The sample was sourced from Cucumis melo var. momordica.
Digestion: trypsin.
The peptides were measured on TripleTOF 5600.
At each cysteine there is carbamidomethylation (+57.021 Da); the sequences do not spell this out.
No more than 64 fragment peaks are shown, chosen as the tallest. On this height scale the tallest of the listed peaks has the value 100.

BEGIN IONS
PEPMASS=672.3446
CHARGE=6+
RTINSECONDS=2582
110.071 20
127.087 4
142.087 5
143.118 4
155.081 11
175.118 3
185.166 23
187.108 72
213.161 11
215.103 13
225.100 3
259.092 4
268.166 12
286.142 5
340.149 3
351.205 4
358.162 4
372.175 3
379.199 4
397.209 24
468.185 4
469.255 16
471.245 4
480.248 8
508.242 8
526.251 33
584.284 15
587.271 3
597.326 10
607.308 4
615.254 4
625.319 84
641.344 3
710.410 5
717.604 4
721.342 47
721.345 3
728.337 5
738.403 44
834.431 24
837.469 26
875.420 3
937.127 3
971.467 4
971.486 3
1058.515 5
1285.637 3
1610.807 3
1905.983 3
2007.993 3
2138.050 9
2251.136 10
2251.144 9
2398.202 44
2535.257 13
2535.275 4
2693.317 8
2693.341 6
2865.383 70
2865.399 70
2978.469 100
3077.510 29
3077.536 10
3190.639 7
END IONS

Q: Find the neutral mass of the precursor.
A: 4028.024 Da, obtained as 6 × (m/z − 1.00728).

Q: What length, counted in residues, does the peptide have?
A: It has 35 residues.

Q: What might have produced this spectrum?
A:
#1 DVPGLEEVIVIGDASHFINQERPVEINSHIHDFFR (prob. 99%)

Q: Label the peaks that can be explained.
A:
110.071	imm H
127.087	internal PG-CO
155.081	internal PG
175.118	y1
185.166	internal VI-CO
187.108	a2
213.161	internal VI
215.103	b2
225.100	internal SH
259.092	internal EE
268.166	internal PGL
286.142	internal IGD
340.149	internal EEV-H2O
358.162	internal EEV
372.175	internal LEE
397.209	internal PGLE
469.255	y3
471.245	internal LEEV
526.251	internal PGLEE
584.284	y4
625.319	internal PGLEEV
721.342	y5
834.431	y6
971.486	y7
1058.515	y8
1285.637	y10
1610.807	y13
2138.050	y17
2251.136	y18
2398.202	y19
2535.257	y20
2693.341	y22
2865.383	y24
2978.469	y25
3077.536	y26
3190.639	y27

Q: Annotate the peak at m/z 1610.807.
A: The identity of the m/z 1610.807 peak is y13: the last 13 residues (PVEINSHIHDFFR), charge 1+.

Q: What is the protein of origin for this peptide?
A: soluble epoxide hydrolase (E5676_scaffold655G001190, A0A5A7TNE2), residues 313 to 347.